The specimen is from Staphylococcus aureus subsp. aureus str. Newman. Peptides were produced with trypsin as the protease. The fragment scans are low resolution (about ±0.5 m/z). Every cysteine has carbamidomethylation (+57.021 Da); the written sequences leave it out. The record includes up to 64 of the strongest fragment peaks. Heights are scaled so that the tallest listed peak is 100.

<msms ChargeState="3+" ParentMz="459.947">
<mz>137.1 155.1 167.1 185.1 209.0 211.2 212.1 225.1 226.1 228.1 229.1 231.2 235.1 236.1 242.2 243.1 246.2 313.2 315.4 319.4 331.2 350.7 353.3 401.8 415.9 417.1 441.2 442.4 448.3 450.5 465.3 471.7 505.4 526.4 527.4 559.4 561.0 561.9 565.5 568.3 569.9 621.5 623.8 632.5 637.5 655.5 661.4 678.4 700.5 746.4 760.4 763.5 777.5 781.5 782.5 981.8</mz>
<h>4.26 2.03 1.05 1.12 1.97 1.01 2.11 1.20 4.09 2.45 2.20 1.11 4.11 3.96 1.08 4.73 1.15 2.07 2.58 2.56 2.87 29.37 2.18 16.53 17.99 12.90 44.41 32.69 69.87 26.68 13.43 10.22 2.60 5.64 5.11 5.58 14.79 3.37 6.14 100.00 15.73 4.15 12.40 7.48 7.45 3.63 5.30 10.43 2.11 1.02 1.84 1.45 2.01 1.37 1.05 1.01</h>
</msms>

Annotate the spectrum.
137.1 = y1-18, 155.1 = y1, 226.1 = b2-17, 243.1 = b2, 350.7 = y6^2+, 448.3 = b8-18^2+ or y4-17, 465.3 = y4, 471.7 = y8^2+, 559.4 = y10-18^2+, 568.3 = y10^2+, 623.8 = y11-17^2+ or y11-18^2+, 632.5 = y11^2+, 661.4 = b6-17, 678.4 = b6, 700.5 = y6, 777.5 = b7

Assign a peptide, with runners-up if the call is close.
NQGK(+8)LEVK(+8)PNVK(+8) - 99%

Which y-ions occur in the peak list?
y1, y4, y6, y8, y10 and y11.

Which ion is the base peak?
m/z 568.3 represents y10^2+, namely the last 10 residues (GKLEVKPNVK), charge 2+.